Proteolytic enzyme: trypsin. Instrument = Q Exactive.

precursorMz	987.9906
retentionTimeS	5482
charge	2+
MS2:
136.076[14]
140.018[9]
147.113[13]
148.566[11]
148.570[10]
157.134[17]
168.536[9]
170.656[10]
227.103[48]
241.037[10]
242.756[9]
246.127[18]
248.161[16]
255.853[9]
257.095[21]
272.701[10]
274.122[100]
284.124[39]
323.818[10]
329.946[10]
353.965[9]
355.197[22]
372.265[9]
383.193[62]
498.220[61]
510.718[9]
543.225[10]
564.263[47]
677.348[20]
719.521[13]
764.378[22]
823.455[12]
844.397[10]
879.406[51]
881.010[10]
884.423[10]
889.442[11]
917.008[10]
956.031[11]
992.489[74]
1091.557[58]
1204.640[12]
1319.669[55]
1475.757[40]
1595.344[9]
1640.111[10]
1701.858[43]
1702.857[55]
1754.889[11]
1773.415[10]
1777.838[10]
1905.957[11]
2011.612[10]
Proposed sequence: IC[Carbamidomethyl]PEGVDIVLDSLGGSDTK (0.99)
Modifications: carbamidomethylation on C2 | Calculated mass: 1973.9616 Da | Precursor mass error: +2.6 ppm | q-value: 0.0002
Fragment annotation:
  147.113 y1
  248.161 y2
  564.263 y6
  677.348 y7
  764.378 y8
  879.406 y9
  992.489 y10
  1091.557 y11
  1204.640 y12
  1319.669 y13
  1475.757 y15
  1701.858 y17
  274.122 b2
  884.423 b8
  246.127 a2
  227.103 int(PE)
  284.124 int(PEG)
  383.193 int(PEGV)
  498.220 int(PEGVD)
  1702.857 y17+i